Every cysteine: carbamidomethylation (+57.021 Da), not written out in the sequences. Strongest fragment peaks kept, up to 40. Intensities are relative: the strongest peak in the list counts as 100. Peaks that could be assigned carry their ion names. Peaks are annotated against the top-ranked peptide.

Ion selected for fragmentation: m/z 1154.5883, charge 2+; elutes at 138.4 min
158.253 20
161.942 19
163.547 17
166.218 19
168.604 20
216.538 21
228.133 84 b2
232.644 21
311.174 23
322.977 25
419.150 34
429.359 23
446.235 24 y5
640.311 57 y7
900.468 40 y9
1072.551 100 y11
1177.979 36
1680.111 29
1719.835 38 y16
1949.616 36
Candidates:
  LNITFYENQITAFLGHNGAGK | high, 90%
Calculated monoisotopic mass: 2307.1648 Da | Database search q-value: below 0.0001 | Protein match: Retinal-specific phospholipid-transporting ATPase ABCA4 (ABCA4, P78363) | Residues: 949-969 | Taxon: Homo sapiens

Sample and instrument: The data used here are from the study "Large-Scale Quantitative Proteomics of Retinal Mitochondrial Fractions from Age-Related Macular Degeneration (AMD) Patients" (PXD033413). Organism of origin: Homo sapiens. Experimental condition: material: retinal pigment epithelium, organelle-enriched fraction; clinical group: early AMD (Minnesota Grading System stage 2). The peptides come from proteins digested with trypsin. Source instrument: Orbitrap Fusion Lumos.